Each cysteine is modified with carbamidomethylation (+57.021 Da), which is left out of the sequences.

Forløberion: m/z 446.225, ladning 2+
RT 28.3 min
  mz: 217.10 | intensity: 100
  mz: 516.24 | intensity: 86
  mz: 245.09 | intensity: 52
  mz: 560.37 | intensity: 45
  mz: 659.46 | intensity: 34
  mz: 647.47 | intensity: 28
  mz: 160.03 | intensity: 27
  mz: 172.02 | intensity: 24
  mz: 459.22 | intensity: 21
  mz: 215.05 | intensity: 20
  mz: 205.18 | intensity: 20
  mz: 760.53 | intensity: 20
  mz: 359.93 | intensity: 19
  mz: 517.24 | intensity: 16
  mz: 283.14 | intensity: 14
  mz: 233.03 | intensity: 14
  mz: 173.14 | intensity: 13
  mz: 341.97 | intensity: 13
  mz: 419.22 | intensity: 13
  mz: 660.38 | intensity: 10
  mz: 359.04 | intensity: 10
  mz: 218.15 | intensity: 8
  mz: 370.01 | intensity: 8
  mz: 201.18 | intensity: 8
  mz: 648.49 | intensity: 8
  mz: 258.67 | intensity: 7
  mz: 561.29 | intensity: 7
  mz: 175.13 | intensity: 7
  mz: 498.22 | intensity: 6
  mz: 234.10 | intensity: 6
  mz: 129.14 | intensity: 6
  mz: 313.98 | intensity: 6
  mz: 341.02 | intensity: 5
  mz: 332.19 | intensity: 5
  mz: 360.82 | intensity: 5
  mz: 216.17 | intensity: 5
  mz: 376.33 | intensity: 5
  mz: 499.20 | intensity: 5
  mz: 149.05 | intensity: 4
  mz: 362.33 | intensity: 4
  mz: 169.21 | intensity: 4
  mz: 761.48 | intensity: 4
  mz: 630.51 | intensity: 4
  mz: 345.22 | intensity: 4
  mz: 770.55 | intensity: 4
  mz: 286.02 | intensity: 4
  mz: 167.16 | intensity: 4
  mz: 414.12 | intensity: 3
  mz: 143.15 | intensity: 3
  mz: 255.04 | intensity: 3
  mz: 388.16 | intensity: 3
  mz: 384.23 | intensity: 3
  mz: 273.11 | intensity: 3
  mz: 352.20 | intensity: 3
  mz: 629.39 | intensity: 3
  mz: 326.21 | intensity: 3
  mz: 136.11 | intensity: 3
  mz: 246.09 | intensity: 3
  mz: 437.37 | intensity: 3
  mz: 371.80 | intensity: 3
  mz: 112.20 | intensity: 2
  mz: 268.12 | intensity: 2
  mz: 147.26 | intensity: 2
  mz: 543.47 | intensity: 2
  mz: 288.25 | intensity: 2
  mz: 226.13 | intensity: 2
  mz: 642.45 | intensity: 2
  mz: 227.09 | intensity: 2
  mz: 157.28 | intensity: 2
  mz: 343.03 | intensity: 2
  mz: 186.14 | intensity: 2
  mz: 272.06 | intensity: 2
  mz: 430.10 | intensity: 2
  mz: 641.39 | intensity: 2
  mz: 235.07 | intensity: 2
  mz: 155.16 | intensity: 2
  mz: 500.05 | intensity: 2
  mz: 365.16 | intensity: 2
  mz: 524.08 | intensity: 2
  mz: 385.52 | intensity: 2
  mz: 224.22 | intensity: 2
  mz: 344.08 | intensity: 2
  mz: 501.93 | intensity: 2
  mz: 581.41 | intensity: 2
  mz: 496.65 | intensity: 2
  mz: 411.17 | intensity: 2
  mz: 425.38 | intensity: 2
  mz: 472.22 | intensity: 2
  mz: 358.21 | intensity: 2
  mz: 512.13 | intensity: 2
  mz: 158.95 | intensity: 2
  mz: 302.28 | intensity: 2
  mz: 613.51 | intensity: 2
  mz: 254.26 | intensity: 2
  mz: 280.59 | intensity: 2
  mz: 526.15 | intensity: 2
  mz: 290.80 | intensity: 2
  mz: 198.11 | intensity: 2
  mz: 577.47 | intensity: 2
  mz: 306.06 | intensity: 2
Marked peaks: y2 +SK = 234.10, y3 +Q = 362.33, y4 +G = 419.22, y5 +P = 516.24, y7 +LM = 760.53, b2 +ML = 245.09, y1-H2O = 129.14, y3-NH3 = 345.22, y4-H2O²⁺ = 201.18, y5-H2O = 498.22, y6-H2O = 629.39, a2 = 217.10, y5 M+1 = 517.24, y7 M+1 = 761.48
Top candidate: MLMPGQSK
Probability correct: 99%
Elemental formula: C37H66N10O11S2
Cleavages seen: 6 of 7
From protein: Ribonuclease E (rne, A0AAX3WBP7)
Position in protein: 515-522

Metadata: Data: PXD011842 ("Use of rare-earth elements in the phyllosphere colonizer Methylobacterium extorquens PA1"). This sample is of Methylorubrum extorquens PA1 origin. Experimental condition: strain: PA1; material: bacterial cells. Proteolytic enzyme: trypsin. The mass spectrometer used was Orbitrap Fusion, with HCD as the fragmentation method. Expect fragment mass errors of up to 0.5 m/z.